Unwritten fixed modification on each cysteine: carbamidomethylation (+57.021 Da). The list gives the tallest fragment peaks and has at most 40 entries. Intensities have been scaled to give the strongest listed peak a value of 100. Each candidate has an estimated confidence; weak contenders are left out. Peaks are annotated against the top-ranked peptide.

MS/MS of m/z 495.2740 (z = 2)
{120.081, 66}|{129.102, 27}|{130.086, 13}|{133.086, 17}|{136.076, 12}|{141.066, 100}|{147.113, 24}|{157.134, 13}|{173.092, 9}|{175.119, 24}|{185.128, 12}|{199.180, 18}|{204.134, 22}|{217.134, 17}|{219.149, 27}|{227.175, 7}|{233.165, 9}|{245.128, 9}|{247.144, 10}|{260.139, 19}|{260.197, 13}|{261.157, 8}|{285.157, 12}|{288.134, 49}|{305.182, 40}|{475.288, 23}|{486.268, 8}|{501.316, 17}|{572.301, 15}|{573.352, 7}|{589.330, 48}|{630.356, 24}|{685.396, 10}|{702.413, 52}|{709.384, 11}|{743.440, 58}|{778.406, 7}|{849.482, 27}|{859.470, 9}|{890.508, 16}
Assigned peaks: {"147.11": "y1 +K", "204.13": "y2 +G", "305.18": "y3 +T", "475.29": "y5 +GL", "589.33": "y6 +N", "702.41": "y7 +L", "849.48": "y8 +F", "141.07": "b1 +[+43.0058]-P", "288.13": "b2 +F", "129.10": "y1-18", "130.09": "y1-17", "572.30": "y6-17", "260.14": "a2", "486.27": "prec-18^2+", "233.17": "int FL-28", "261.16": "int FL", "285.16": "int LNG", "120.08": "Imm-F"}
Putative peptide: [+43.0058]-PFLNGLTGK
Certainty: confident, 99%
Alternatives: -
Modified residues: carbamylation on the N-terminus; Theoretical neutral mass: 988.5342 Da; Mass error: -0.7 ppm; Backbone bonds with an ion: 7 of 8; Protein match: Small nuclear ribonucleoprotein F (SNRPF, P62306); Measured neutral mass: 988.533 Da; Order taken from the database: G5-L6

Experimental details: Species of origin: Homo sapiens. Recorded for this sample: run type: fraction series; strain: HEK293; material: cells; dose: 250 µg peptide; fraction: 05. For digestion, trypsin was used. For these spectra the fragmentation method was HCD.